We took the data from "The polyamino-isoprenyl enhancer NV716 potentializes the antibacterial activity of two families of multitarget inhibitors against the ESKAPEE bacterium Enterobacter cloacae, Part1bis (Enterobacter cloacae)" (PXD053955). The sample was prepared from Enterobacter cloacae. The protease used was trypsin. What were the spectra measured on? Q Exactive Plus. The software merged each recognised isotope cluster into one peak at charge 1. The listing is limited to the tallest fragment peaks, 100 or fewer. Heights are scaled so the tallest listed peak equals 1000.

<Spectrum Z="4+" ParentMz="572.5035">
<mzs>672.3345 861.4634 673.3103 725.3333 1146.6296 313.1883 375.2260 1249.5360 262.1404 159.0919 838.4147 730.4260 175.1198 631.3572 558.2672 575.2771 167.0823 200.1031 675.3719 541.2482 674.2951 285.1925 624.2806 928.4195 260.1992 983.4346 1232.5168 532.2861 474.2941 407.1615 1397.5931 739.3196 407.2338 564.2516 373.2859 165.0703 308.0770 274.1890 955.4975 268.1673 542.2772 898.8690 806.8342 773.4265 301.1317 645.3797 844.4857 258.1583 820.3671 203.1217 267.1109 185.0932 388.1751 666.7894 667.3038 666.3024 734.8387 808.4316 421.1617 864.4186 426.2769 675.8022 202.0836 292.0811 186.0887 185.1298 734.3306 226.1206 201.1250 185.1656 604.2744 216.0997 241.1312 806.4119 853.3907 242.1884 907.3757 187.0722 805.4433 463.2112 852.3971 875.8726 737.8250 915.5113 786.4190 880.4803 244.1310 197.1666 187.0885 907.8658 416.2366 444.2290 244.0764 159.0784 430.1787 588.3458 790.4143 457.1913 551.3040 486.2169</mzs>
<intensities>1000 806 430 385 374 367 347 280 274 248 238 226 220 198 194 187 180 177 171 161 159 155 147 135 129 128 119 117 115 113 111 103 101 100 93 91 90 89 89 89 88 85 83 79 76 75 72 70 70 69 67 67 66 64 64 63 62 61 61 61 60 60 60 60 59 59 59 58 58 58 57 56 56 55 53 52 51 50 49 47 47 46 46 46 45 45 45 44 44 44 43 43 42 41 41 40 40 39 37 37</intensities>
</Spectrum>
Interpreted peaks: 241.13 -> b2-NH3; 244.13 -> y2-H2O; 258.16 -> b2; 262.14 -> y2; 375.23 -> y3; 430.18 -> internal YHE; 444.23 -> b4; 474.29 -> y4; 541.25 -> b5-NH3; 558.27 -> b5; 588.35 -> y5; 675.37 -> y6; 725.33 -> y12-H2O^2; 734.33 -> y12^2; 734.84 -> y12^2 M+1; 790.41 -> y7; 806.83 -> b13^2; 820.37 -> b7; 907.38 -> b15^2; 983.43 -> b8; 1232.52 -> b10-NH3; 1249.54 -> b10
Peptide: TREGNDFYHEM[+15.9949]TDSNVLDK
Estimated probability: 0.99
PTMs: oxidation on M11
Formula: C95H143N27O37S
Monoisotopic mass: 2285.9859 Da
Mass error: -0.4 ppm
Matched intensity: 23%
Cleavages seen: 12 of 18
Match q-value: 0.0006
Protein match: ATP synthase subunit beta (atpD, A0ABD0BT61)
Position in protein: 184-202
Species: Enterobacter cloacae
Observed mass: 2285.985 Da
Order taken from the database: T1-R2, E3-G4, D6-F7, H9-E10, M11-T12, D18-K19